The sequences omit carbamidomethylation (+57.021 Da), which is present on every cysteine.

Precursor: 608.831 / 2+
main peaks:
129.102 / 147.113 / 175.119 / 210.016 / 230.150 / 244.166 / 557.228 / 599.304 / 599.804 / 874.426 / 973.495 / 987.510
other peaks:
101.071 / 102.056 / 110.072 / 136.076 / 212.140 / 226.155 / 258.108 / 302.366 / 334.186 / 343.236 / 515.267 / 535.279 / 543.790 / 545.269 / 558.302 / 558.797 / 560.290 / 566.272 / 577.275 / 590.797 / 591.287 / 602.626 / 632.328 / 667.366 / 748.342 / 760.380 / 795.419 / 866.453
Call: TKLNQESTAPK
Assignment confidence: 99%
Modified residues: none
Formula: C51H89N15O19
Calculated monoisotopic mass: 1215.6459 Da
Matched intensity: 51%
Species: Homo sapiens
Residues the ladder does not order: E6-A9
Fragment ions: 147.113 -> y1, 244.166 -> y2, 632.328 -> y6, 760.380 -> y7, 874.426 -> y8, 987.510 -> y9, 558.302 -> y10(2+), 230.150 -> b2, 343.236 -> b3, 973.495 -> b9, 129.102 -> y1-18, 226.155 -> y2-18, 212.140 -> b2-18, 101.071 -> immonium Q, 102.056 -> immonium E

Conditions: Organism(s): Homo sapiens. Recorded for this sample: material: cultured breast cancer cells. The sample was digested using trypsin. The fragmentation method was HCD.